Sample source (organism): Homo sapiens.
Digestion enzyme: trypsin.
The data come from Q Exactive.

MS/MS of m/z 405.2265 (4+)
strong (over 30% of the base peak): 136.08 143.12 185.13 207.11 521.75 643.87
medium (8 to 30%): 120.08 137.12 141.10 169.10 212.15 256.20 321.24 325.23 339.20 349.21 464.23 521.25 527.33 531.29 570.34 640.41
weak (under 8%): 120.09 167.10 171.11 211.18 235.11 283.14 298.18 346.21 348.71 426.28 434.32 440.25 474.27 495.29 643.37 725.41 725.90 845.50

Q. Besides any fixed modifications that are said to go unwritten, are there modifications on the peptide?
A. Yes, as follows: a heavy SILAC label on R6, a heavy SILAC label on K12 and a heavy SILAC label on R13.

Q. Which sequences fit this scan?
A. PAYFQR(+10)PENALK(+8)R(+10) (confident, 99%)

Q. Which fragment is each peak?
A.
120.08,F immonium
136.08,Y immonium
141.10,a2
169.10,b2
185.13,y1
321.24,y2
434.32,y3
570.34,y9^2
643.87,y10^2
725.41,y11^2
845.50,y7

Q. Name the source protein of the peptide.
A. Eukaryotic translation initiation factor 3 subunit A (EIF3A, Q14152), residues 2 to 14.

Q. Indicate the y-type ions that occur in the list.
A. y1, y2, y3, y7, y9, y10 and y11.

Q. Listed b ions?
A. b2.